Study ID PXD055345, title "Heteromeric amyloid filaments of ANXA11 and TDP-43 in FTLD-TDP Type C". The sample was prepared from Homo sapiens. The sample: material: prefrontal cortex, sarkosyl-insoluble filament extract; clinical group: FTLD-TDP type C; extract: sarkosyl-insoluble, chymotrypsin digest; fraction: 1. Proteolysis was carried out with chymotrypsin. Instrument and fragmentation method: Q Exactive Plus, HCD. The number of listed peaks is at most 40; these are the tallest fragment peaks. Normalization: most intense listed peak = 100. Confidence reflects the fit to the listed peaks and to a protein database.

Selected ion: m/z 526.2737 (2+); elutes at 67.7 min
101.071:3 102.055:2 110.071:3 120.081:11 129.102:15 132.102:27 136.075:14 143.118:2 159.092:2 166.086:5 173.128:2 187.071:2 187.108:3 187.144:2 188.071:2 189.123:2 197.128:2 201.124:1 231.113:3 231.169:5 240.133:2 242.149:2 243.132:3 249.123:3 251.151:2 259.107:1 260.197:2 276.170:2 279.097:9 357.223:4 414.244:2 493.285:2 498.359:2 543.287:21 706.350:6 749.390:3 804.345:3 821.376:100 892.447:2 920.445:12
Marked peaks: y1 +L (132.102); y2 +V (231.169); b3 +RSI (357.223); b4 +G (414.244); b5 +E (543.287); b6 +Y (706.350); b7 +D (821.376); b8 +V (920.445); b7-NH3 (804.345); a8 (892.447); int SI-CO (173.128); int GE (187.071); int SI (201.124); int YD (279.097); imm(E) (102.055); imm(Y) (136.075)
Suggested sequence: RSIGEYDVL
How sure: confident, 99%
Close rivals: none found
Theoretical neutral mass: 1050.5346 Da | Share of listed intensity explained: 73% | Bond coverage: 6 of 8 | From protein: DNA-dependent protein kinase catalytic subunit (PRKDC, P78527) | Observed mass: 1050.533 Da